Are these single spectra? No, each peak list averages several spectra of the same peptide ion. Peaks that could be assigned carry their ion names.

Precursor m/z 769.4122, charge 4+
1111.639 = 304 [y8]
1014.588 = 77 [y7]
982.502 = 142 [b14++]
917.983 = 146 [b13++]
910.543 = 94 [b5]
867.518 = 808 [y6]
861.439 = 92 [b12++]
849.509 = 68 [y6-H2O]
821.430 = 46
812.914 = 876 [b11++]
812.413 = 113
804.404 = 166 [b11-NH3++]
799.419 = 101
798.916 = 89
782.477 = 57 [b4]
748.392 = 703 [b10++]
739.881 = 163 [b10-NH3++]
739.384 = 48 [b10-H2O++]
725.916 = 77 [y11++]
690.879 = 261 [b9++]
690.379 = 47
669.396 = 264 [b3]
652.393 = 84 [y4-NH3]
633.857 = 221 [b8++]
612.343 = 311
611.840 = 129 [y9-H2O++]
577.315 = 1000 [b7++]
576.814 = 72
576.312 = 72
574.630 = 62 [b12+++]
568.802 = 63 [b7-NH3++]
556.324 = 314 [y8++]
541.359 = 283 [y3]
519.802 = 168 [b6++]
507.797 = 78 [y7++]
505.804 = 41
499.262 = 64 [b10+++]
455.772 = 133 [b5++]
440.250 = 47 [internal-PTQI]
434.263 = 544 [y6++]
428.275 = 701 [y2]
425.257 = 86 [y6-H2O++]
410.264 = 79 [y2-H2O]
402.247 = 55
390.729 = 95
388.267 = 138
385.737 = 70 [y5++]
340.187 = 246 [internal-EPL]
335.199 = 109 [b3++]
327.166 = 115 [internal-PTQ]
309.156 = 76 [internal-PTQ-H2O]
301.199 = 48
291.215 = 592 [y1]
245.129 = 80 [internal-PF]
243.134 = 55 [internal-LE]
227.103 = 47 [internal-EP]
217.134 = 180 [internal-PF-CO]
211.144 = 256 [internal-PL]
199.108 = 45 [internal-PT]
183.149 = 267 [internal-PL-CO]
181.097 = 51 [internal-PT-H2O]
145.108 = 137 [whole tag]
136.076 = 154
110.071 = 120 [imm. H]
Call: [iTRAQ4plex]-HK[iTRAQ4plex]DLQQDLNDEPLEPFPTQIHK[iTRAQ4plex] (0.99)
Modified residues: an iTRAQ 4-plex tag on the N-terminus, an iTRAQ 4-plex tag on K2 and an iTRAQ 4-plex tag on K22; Intensity explained: 89%; Order taken from the database: H1-D3, T18-Q19

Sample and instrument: Origin (species): Plasmodium falciparum. Which fragmentation method? HCD.